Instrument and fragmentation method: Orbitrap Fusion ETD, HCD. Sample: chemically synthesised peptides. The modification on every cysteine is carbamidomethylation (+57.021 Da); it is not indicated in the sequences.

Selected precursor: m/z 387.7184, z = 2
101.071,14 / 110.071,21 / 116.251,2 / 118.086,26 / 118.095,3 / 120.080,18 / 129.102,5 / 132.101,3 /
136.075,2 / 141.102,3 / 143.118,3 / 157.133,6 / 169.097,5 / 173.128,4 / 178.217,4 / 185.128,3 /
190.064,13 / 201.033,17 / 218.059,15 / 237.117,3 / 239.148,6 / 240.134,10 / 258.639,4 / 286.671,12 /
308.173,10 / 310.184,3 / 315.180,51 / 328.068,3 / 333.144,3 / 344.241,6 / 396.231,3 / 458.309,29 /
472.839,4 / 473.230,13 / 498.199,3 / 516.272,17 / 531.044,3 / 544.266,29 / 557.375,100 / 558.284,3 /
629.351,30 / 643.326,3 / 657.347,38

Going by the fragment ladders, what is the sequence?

The precursor ion at m/z 387.7184 carries charge 2+, so its neutral mass is 773.422 Da.

Here is the y series, read from the C-terminus and starting from water plus a proton (19.018):
y1 118.086: +99.068 = V
y(n) 458.309: +340.223 = residues left unassigned
y(n) 557.375: +99.066 = V
What is left from the last y ion to MH+: 217.05 = possibly C(+57.02) + G (order not shown)

Starting from a proton (1.007), the b series reads from the N-terminus:
b2 218.059: +217.052 = possibly C(+57.02) + G (order not shown)
b4 473.230: +255.171 = possibly R + V (order not shown)
b5 544.266: +71.036 = A
b6 657.347: +113.081 = L/I
Mass difference, last b ion to MH+ minus H2O: 99.07 = V

Across the two ladders, b 473.230 to the complement of y 458.309: 156.10 = R

Combined: <217.052>VRALV. These steps give only the mass of each gap. I and L are not distinguished.

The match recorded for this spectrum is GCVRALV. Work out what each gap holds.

The gap of 217.052 is GC[+57.0215], calculated 217.052.
Peptide mass: 773.422 Da (calculated).

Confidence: almost certain
What each peak is: 118.086 y1 | 458.309 y4 | 557.375 y5 | 218.059 b2 | 473.230 b4 | 237.117 b4^2 | 544.266 b5 | 657.347 b6 | 190.064 a2 | 516.272 a5 | 629.351 a6 | 157.133 internal-AL-28 | 185.128 internal-AL